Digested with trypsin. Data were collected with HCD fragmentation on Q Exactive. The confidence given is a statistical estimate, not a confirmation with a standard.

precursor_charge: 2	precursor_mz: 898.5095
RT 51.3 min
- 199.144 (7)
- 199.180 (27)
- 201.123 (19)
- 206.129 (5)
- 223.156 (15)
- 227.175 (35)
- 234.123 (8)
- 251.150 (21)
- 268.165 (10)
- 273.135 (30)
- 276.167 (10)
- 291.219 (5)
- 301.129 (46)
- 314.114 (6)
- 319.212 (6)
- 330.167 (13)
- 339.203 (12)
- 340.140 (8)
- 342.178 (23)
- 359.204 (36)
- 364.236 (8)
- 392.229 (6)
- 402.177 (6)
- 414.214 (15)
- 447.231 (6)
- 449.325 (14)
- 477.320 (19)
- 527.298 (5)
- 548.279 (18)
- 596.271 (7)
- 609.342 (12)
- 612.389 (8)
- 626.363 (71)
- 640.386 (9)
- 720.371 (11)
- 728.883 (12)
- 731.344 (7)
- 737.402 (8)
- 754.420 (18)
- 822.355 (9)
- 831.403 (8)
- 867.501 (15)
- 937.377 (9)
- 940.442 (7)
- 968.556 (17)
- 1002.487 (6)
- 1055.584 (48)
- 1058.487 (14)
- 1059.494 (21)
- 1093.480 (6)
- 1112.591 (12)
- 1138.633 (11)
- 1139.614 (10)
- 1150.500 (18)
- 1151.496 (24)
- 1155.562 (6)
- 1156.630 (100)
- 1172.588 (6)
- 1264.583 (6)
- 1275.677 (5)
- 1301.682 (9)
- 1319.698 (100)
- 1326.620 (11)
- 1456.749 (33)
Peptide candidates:
#1 LLIHYTSTLQPGIPSR, 99%
Mods: none | Elemental formula: C82H134N22O23 | Precursor error: +2.9 ppm | Share of listed intensity explained: 73% | Bonds covered: 10 of 15 | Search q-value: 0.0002 | Residues whose order the peaks leave open: P11-I13, P14-R16
Assignments: 359.204 -> y3; 626.363 -> y6; 754.420 -> y7; 867.501 -> y8; 968.556 -> y9; 1055.584 -> y10; 1156.630 -> y11; 1319.698 -> y12; 1456.749 -> y13; 728.883 -> y13^2; 227.175 -> b2; 477.320 -> b4; 640.386 -> b5; 342.178 -> y3-17; 609.342 -> y6-17; 737.402 -> y7-17; 1138.633 -> y11-18; 1139.614 -> y11-17; 1301.682 -> y12-18; 720.371 -> y13-17^2; 199.180 -> a2; 449.325 -> a4; 612.389 -> a5; 223.156 -> int IH-28; 251.150 -> int IH; 268.165 -> int PGI; 273.135 -> int HY-28; 301.129 -> int HY; 339.203 -> int LQP; 364.236 -> int LIH; 402.177 -> int HYT; 414.214 -> int IHY; 527.298 -> int LIHY